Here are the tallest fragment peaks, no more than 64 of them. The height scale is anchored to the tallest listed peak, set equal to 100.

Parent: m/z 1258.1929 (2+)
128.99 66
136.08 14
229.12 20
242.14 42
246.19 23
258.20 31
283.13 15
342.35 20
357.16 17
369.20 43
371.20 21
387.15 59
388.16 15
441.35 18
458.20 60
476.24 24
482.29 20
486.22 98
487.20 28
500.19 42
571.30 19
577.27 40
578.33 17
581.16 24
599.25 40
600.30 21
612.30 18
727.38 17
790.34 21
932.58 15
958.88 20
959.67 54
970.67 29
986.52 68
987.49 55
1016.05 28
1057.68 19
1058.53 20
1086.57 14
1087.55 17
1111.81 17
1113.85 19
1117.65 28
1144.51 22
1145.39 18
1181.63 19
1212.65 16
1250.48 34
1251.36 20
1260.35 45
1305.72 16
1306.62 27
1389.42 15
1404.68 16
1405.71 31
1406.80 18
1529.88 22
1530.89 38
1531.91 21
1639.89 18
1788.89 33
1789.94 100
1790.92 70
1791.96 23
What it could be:
- VETGVIKPGMVVTFAPVNVTTEVK - toss-up
- VETGVLKPGMVVTFAPVNVTTEVK - toss-up
These differ only by I and L, which have the same mass.
Marked peaks (best match): {"b5": 486.22, "y9": 986.52, "y1-H2O": 128.99, "a5 or y4-H2O": 458.20, "b4": 387.15, "y9 isotope": 987.49, "b4-H2O": 369.20, "y5": 577.27, "b6": 599.25, "y17": 1788.89, "y19 2+": 1016.05, "b5 isotope": 487.20, "y4": 476.24, "b6-H2O": 581.16, "y2": 246.19, "b15": 1529.88, "y7": 790.34, "b6 isotope": 600.30, "b2": 229.12, "y10": 1057.68, "a6": 571.30, "b7": 727.38, "y3-H2O": 357.16, "y5 isotope": 578.33, "y13": 1404.68, "y12": 1305.72, "b4 isotope": 388.16}

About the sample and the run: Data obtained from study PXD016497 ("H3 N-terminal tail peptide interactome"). Species of origin: Xenopus laevis. Experimental condition: material: egg extract; extract: biotinylated H3.3 N-terminal tail peptide pull-down, streptavidin beads. Digested with trypsin. Instrument and fragmentation method: Orbitrap Fusion, HCD. MS2 resolution: low (0.5 m/z tolerance).